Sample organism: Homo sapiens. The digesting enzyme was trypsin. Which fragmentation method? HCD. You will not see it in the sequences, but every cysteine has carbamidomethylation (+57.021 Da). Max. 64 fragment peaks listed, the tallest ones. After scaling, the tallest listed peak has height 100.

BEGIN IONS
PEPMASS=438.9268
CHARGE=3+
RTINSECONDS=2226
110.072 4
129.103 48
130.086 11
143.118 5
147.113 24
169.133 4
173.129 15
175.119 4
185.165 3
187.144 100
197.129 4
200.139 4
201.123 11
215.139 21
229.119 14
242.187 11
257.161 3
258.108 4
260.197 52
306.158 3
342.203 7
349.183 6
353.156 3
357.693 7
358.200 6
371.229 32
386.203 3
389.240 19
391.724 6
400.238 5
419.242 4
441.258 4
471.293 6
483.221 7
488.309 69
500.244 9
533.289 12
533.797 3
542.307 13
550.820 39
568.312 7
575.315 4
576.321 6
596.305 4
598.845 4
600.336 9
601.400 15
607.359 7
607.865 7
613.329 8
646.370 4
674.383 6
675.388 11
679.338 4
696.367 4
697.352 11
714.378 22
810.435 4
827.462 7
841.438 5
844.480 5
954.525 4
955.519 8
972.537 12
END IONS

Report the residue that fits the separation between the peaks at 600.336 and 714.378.
Measured gap 114.042 versus residue mass 114.043: a match to asparagine (N).

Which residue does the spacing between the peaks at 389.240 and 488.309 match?
The residue mass of valine (V) is 99.068, which matches the gap of 99.069.

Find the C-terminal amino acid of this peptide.
Lysine (K).

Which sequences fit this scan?
TLKQENIVELK
Reliability: very strong, 99%

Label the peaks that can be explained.
129.103 (y1-18); 130.086 (y1-17); 147.113 (y1); 187.144 (a2); 197.129 (b2-18); 201.123 (internal VE-28); 215.139 (b2); 229.119 (internal VE); 242.187 (y2-18); 257.161 (internal KQ); 258.108 (internal QE); 260.197 (y2); 342.203 (internal IVE); 349.183 (b6-17^2); 357.693 (b6^2); 371.229 (y3-18); 386.203 (internal KQE); 389.240 (y3); 471.293 (b4); 488.309 (y4); 500.244 (internal KQEN); 542.307 (y9-17^2); 550.820 (y9^2); 576.321 (b10-17^2); 598.845 (y10-17^2); 600.336 (b5); 607.359 (y10^2); 607.865 (y10^2 M+1); 696.367 (b6-18); 697.352 (b6-17); 714.378 (b6); 810.435 (b7-17); 827.462 (b7); 844.480 (y7); 954.525 (y8-18); 955.519 (y8-17); 972.537 (y8)

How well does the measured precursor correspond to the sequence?
theoretical_mz=438.9258; error=+2.4 ppm.

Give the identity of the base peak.
At m/z 187.144: a2, corresponding to the first 2 residues (TL), charge 1+, minus CO.

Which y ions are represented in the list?
y1, y2, y3, y4, y7, y8, y9 and y10.